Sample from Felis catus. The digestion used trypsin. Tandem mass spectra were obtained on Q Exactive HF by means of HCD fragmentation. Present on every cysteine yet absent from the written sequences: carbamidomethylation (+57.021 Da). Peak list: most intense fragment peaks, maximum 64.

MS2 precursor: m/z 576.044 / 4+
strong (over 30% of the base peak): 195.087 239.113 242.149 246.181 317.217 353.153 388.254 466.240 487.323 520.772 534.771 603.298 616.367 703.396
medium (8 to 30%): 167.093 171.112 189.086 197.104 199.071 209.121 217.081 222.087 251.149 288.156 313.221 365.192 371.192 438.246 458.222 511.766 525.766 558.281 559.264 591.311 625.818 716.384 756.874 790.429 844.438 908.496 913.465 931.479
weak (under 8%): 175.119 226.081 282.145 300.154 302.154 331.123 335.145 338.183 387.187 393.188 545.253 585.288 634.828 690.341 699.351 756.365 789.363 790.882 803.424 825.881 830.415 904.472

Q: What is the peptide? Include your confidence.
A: THNLHIQSHISENSSEVAAVK (prob. 99%)

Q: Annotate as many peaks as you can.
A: 171.112 -> VA internal; 189.086 -> SE-CO internal; 199.071 -> SE-H2O internal; 217.081 -> SE internal; 239.113 -> b2+; 242.149 -> IQ internal; 246.181 -> y2+; 251.149 -> LH internal; 282.145 -> EVA-H2O internal; 300.154 -> EVA internal; 302.154 -> b5++; 317.217 -> y3+; 331.123 -> SEN internal; 335.145 -> b3-H2O+; 338.183 -> SHI internal; 353.153 -> b3+; 365.192 -> HNL internal; 371.192 -> EVAA internal; 387.187 -> SEVA internal; 388.254 -> y4+; 438.246 -> a4+; 466.240 -> b4+; 487.323 -> y5+; 525.766 -> b9-H2O++; 534.771 -> b9++; 585.288 -> b5-H2O+; 591.311 -> b10++; 603.298 -> b5+; 616.367 -> y6+; 625.818 -> b11-H2O++; 634.828 -> b11++; 690.341 -> b12-H2O++; 699.351 -> b12++; 703.396 -> y7+; 716.384 -> b6+; 756.365 -> b13++; 790.429 -> y8+; 790.882 -> b14-H2O++; 844.438 -> b7+; 904.472 -> y9+; 913.465 -> b8-H2O+; 931.479 -> b8+

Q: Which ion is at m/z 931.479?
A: The identity of the m/z 931.479 peak is b8+: the first 8 residues (THNLHIQS), charge 1+.

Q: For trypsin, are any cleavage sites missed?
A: No missed cleavages.

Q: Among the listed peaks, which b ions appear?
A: b2, b3, b4, b5, b6, b7, b8, b9, b10, b11, b12 and b13.